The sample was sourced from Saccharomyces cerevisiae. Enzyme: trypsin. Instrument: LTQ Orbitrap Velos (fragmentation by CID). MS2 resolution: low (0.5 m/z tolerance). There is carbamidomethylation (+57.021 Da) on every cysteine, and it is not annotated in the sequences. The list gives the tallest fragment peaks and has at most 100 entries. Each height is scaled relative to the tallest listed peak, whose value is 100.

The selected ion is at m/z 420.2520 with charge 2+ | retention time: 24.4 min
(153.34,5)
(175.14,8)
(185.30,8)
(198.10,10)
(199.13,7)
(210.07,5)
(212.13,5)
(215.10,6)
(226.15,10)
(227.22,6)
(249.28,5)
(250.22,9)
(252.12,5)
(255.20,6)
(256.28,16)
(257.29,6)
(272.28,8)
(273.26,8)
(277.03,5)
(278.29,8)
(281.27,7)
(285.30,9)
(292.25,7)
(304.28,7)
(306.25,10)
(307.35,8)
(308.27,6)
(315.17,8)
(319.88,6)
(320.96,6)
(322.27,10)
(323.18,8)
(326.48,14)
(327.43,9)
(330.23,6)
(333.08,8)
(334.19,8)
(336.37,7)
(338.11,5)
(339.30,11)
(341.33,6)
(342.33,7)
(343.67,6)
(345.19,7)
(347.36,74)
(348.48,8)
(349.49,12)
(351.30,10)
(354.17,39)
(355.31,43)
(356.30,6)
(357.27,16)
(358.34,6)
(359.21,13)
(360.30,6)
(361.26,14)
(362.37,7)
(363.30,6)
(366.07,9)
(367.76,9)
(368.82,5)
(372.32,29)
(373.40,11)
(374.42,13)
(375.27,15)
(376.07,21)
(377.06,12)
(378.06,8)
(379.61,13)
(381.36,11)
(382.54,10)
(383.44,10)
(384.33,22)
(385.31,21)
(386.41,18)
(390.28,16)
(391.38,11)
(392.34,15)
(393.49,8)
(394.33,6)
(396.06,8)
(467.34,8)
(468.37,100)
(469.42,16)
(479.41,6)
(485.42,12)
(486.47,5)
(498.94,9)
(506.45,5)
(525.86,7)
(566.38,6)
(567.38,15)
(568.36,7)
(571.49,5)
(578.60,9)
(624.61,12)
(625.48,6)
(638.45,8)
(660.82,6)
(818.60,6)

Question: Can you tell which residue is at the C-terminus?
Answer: Arginine [R].

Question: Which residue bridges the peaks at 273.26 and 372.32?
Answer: The step is 99.06; valine (V) has residue mass 99.07 and matches it.

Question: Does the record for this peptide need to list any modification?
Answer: Yes. To be listed: a heavy SILAC label on R9.

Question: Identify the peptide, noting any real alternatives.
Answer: AGSGVIVAR[+10.0083], probability 0.99

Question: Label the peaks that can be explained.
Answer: 185.30 y1, 256.28 y2, 355.31 y3, 468.37 y4, 624.61 y6, 273.26 b4, 372.32 b5, 485.42 b6, 347.36 y7-H2O++, 198.10 b3-H2O, 255.20 b4-H2O, 467.34 b6-H2O, 566.38 b7-H2O, 567.38 y5 or b7-NH3, 469.42 y4 isotope, 486.47 b6 isotope, 625.48 y6 isotope